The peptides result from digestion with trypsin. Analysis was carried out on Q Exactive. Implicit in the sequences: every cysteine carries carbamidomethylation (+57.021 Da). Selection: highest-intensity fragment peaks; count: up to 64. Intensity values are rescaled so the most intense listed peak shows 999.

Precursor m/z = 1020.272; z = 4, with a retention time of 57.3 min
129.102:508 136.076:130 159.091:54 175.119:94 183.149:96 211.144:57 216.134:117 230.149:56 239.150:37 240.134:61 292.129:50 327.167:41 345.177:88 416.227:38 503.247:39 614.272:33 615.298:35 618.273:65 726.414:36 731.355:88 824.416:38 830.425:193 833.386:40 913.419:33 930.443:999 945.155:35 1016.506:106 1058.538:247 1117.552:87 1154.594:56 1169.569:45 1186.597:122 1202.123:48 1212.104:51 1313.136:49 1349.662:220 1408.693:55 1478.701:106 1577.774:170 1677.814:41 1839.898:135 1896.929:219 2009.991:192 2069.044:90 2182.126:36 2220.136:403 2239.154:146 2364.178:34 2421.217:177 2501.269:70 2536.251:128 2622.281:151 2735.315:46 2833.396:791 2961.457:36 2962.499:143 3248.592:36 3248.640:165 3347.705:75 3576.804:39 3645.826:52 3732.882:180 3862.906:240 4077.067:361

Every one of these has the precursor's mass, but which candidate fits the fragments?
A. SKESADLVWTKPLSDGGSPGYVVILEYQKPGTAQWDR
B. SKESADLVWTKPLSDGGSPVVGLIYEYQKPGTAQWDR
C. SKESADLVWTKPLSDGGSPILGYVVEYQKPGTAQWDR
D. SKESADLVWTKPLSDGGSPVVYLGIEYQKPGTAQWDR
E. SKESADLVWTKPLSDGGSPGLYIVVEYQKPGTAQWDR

C, peptide SKESADLVWTKPLSDGGSPILGYVVEYQKPGTAQWDR.

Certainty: 98%
Matched peaks:
ion	m/z
imm(Y)	136.076
imm(W)	159.091
y1	175.119
internal-PL-CO	183.149
internal-PL	211.144
b2	216.134
internal-TK	230.149
internal-YQ	292.129
b3-H2O	327.167
b3	345.177
internal-WTK	416.227
b5	503.247
b6	618.273
b7	731.355
b8	830.425
y7	833.386
y8-NH3	913.419
y8	930.443
y26^3+	945.155
b9	1016.506
y9	1058.538
b10	1117.552
y10-NH3	1169.569
y10	1186.597
y22-H2O^2+	1202.123
y11	1349.662
y26-NH3^2+	1408.693
y12	1478.701
y13	1577.774
y15	1839.898
y16	1896.929
y17	2009.991
b20	2069.044
b21	2182.126
y19	2220.136
b22	2239.154
y21	2364.178
y22	2421.217
b24	2501.269
y23	2536.251
y26	2833.396
y29	3248.640
y30	3347.705
y35	3862.906